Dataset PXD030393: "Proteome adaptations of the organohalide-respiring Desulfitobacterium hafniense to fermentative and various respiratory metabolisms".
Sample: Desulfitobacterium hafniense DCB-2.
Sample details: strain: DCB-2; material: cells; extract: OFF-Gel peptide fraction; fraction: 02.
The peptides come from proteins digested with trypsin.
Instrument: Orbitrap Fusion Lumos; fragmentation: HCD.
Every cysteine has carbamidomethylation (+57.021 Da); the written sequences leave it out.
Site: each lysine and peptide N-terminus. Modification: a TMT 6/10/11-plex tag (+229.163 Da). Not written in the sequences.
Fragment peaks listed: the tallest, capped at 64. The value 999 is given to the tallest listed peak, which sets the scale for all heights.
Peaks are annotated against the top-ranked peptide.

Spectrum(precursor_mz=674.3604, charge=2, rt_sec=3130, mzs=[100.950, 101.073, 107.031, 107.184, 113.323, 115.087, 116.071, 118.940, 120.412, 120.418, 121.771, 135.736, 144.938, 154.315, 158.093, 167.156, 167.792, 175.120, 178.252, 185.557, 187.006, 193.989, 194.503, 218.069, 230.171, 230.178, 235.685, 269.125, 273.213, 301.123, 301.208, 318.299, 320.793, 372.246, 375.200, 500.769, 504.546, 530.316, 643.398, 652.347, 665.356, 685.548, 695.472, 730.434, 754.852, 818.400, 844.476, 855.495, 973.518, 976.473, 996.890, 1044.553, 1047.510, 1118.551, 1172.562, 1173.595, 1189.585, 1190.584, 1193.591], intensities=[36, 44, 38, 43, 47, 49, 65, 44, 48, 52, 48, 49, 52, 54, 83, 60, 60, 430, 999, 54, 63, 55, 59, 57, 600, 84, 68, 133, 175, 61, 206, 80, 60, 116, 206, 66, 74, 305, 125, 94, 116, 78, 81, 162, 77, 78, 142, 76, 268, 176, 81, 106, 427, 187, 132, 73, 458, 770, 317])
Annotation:
ion	m/z
y_1	175.120
y_3	375.200
y_8	818.400
y_10	976.473
y_11	1047.510
b_1	301.208
b_2	372.246
b_4	530.316
b_5	643.398
b_6	730.434
b_8	844.476
b_9	973.518
b_10	1044.553
b_11	1173.595
y_1-NH3	158.093
a_1	273.213
precursor-H2O++	665.356
cleaved tag	230.171
Peptide call: AAGTLSGGEAQ[Deamidated]R, confident, 99%
Mods: deamidation on Q11 | Explained intensity: 43% | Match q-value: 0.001 | From protein: UvrABC system protein A (uvrA, B8FYX7) | Protein's organism: Desulfitobacterium hafniense